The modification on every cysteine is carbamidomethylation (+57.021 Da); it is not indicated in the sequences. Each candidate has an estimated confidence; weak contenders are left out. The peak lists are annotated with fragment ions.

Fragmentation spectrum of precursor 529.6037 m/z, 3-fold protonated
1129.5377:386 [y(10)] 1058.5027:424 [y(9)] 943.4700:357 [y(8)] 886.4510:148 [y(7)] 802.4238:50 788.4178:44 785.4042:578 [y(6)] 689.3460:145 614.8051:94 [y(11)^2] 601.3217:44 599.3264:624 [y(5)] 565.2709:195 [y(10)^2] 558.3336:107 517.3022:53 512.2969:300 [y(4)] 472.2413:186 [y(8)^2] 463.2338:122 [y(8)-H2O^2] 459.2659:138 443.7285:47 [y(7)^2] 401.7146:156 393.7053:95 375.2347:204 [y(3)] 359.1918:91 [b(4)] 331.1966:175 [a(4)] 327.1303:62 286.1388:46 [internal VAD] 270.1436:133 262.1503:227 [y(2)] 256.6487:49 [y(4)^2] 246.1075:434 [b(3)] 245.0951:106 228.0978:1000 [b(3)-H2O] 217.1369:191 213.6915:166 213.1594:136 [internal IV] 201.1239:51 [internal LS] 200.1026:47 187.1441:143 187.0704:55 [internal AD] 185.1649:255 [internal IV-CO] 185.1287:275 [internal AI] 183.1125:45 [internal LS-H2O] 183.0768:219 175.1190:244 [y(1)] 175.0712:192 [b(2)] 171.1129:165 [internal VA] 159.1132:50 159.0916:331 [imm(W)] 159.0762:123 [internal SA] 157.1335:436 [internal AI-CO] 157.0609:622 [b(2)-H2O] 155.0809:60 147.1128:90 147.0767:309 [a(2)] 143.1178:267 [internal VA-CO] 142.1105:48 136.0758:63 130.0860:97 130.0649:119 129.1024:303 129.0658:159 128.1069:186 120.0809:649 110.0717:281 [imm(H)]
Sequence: SSAIVADGTWSHLSR [high]
PTMs: none
Chemical formula: C68H107N21O23
Error: +2.8 ppm
Explained intensity: 72%
Order not shown by the fragments: none

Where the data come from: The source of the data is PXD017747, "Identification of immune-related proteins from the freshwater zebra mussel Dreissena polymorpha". The biological material was derived from Dreissena polymorpha. Protein digestion was performed with trypsin. Spectra from Q Exactive HF.